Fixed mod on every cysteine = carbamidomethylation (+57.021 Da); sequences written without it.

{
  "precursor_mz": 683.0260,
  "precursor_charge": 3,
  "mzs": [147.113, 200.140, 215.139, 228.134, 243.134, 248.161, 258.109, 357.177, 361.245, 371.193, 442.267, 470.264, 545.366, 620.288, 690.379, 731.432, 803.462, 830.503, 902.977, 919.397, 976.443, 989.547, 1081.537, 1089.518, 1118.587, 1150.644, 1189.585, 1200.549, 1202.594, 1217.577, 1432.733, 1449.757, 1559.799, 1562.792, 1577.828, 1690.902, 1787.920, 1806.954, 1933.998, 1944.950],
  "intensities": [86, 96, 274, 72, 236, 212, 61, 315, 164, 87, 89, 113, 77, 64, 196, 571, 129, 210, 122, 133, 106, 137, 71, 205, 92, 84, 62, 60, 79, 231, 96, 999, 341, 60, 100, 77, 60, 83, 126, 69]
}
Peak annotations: y14 = 1449.757, y7 = 731.432, y15-H2O = 1559.799, b3 = 357.177, a2 = 215.139, b2 = 243.134, b11 = 1217.577, y2 = 248.161, y8 = 830.503, b10 = 1089.518, y3 = 361.245, y18 = 1933.998, y17^2 = 902.977, b4 = 470.264, y15 = 1577.828, y14-NH3 = 1432.733, int(NL-CO) = 200.140, a4 = 442.267, int(GEAI) = 371.193, y1 = 147.113, y16 = 1690.902, y5 = 545.366, int(NL) = 228.134, a11 = 1189.585, int(GEA) = 258.109, y17-NH3 = 1787.920, b11-NH3 = 1200.549
Likeliest peptide: LENLQPSDLGQVGEAIITK with a sodium ion in place of a proton (+21.982 Da); the site is not settled, highly likely
Measured neutral mass: 2046.056 Da

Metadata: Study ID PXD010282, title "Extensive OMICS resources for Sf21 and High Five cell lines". Species in the dataset: Spodoptera frugiperda and Trichoplusia ni. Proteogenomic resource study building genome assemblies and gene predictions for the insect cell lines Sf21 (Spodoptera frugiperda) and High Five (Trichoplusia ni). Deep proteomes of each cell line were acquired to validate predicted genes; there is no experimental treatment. The sample: strain: High Five; material: cells; extract: tryptic peptides, high pH reversed-phase prefractionated; method: MaxQuant Andromeda peak list, HCD FTMS. Proteins were digested with trypsin. Where isotope peaks gave a fragment's charge, it was converted to its singly charged m/z.